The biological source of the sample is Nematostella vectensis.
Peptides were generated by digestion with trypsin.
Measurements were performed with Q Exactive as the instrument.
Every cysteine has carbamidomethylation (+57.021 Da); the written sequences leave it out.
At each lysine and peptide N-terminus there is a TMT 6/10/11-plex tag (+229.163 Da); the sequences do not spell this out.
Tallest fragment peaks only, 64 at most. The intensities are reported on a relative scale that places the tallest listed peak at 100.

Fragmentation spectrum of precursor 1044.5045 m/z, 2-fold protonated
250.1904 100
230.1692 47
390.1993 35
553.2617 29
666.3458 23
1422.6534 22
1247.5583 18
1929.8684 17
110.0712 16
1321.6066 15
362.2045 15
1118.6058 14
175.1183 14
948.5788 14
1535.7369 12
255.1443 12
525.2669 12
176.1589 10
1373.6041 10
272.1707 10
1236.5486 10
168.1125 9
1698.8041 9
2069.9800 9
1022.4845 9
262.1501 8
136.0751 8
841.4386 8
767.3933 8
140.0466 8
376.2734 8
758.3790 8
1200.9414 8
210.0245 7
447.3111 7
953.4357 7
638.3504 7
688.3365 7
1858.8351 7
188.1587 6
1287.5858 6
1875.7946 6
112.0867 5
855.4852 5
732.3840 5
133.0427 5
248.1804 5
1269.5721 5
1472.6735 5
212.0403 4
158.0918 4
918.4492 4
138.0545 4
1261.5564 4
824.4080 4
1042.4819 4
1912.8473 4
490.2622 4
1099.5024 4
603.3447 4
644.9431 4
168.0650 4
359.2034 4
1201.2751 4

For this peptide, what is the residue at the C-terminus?
Residue: arginine (R).

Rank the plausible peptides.
CYITGW(diox)GSTIGTGNSPR
Assignment confidence: probable

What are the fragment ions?
230.1692 tag ion; 390.1993 b1; 553.2617 b2; 666.3458 b3; 1422.6534 y14; 1247.5583 y12-NH3; 1321.6066 y13; 362.2045 a1; 175.1183 y1; 1535.7369 y15; 255.1443 y2-NH3; 525.2669 a2; 272.1707 y2; 1698.8041 y16; 136.0751 Imm-Y; 767.3933 b4; 638.3504 a3; 688.3365 y7; 1287.5858 b9; 112.0867 Imm-R-NH3; 133.0427 Imm-C(cam); 1269.5721 b9-H2O; 158.0918 y1-NH3; 824.4080 b5; 1042.4819 b6; 1099.5024 b7; 359.2034 y3

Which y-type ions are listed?
y1, y2, y3, y7, y13, y14, y15 and y16.